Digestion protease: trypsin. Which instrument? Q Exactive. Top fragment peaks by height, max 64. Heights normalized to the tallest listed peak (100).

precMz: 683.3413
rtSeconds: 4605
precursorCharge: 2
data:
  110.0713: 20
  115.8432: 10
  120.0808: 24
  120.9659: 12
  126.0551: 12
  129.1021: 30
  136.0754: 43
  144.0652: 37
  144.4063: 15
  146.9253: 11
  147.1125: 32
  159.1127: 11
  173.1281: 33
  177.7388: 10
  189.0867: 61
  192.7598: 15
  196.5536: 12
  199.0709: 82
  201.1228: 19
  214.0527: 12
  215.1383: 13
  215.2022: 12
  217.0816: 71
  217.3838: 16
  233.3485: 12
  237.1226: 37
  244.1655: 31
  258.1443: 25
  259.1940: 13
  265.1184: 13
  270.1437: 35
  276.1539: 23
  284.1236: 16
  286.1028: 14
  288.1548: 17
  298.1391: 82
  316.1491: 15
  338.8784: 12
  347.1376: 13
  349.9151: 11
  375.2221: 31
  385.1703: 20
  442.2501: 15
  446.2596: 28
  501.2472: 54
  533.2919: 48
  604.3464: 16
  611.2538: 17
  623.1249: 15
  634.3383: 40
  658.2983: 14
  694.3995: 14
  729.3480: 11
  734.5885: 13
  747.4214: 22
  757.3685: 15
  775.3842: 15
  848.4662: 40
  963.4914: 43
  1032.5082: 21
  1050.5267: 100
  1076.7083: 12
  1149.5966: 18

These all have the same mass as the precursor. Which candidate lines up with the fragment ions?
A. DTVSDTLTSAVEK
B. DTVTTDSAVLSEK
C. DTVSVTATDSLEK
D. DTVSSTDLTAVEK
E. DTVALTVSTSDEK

A - DTVSDTLTSAVEK.

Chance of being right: 99%
Fragment matches: {"y1-H2O": 129.1021, "y1": 147.1125, "internal TV-CO": 173.1281, "a2": 189.0867, "b2-H2O": 199.0709, "internal TV": 201.1228, "internal TL": 215.1383, "b2": 217.0816, "y2-H2O": 258.1443, "y2": 276.1539, "a3": 288.1548, "b3-H2O": 298.1391, "b3": 316.1491, "y3": 375.2221, "b4-H2O": 385.1703, "y4": 446.2596, "y5": 533.2919, "y6": 634.3383, "y7": 747.4214, "y8": 848.4662, "y9": 963.4914, "y10-H2O": 1032.5082, "y10": 1050.5267, "y11": 1149.5966}